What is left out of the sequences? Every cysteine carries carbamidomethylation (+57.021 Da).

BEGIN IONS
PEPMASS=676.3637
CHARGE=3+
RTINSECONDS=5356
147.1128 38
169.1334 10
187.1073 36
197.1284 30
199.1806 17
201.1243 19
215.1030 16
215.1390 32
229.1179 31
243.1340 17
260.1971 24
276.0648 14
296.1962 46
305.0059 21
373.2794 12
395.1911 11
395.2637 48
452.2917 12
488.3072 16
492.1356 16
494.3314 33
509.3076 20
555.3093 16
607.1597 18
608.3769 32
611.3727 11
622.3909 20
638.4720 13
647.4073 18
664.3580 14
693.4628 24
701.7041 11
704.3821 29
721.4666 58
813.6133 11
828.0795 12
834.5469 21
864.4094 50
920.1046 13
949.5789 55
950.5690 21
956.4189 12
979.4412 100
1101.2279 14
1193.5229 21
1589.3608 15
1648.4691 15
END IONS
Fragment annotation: 147.1128 y1, 260.1971 y2, 373.2794 y3, 488.3072 y4, 704.3821 y6, 864.4094 y7, 979.4412 y8, 1193.5229 y10, 197.1284 b2, 296.1962 b3, 395.2637 b4, 494.3314 b5, 608.3769 b7, 721.4666 b8, 834.5469 b9, 949.5789 b10, 169.1334 a2, 693.4628 a8, 187.1073 DV-28 internal, 201.1243 LD-28 internal, 215.1030 DV internal, 229.1179 LD internal, 276.0648 DC internal, 492.1356 DCSE internal, 509.3076 PVVVGG internal
Rank 1: VPVVVGGLLDVDCSEDIIK (prob. 98%)
Chemical formula: C89H151N21O30S
Monoisotopic mass: 2026.0656 Da
Precursor error: +1.8 ppm
Matched intensity: 70%
Cleavages seen: 15 of 18
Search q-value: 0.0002

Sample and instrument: Digest: trypsin. Mass spectrometer Q Exactive HF-X, fragmentation HCD.